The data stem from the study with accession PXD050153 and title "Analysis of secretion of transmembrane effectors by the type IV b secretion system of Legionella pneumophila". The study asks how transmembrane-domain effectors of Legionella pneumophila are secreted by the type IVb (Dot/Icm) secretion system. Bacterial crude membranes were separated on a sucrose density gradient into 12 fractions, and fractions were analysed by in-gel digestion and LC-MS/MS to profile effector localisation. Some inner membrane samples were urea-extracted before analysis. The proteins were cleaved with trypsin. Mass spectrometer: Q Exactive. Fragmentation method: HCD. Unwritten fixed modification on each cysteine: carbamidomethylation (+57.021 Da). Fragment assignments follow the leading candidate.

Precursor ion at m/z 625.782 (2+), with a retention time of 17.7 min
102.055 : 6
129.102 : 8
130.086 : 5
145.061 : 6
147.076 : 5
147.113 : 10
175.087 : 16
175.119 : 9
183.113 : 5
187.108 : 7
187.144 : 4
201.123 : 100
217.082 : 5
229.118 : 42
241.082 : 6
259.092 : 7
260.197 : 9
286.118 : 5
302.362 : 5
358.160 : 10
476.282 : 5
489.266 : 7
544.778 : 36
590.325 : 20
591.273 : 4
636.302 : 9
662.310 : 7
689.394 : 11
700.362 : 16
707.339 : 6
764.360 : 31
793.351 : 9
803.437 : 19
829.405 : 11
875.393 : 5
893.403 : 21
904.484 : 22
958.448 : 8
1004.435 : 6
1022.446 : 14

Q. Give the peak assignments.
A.
imm E	102.055
y1-H2O	129.102
y1-NH3	130.086
y1	147.113
a2	201.123
b2	229.118
EE-H2O internal	241.082
EE internal	259.092
y2	260.197
b3	358.160
y4	489.266
y5	636.302
y7-CH4SO	700.362
y6	707.339
y7	764.360
y8-CH4SO	829.405
y8-H2O	875.393
y8	893.403
y9-CH4SO	958.448
y9-H2O	1004.435
y9	1022.446

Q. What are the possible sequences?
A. N(+0.98)LEEGAM(+15.99)NDLK
P(correct): 0.98

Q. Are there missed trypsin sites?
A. None were missed.

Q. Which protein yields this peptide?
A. Cytochrome c type biogenesis protein CycH (JBK99_10270, A0A128KZU2), residues 63 to 73 (shared; other genes: 3).

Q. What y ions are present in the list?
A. y1, y2, y4, y5, y6, y7, y8 and y9.

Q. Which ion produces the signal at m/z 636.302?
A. Peak m/z 636.302 -> y5: the last 5 residues (MNDLK), charge 1+.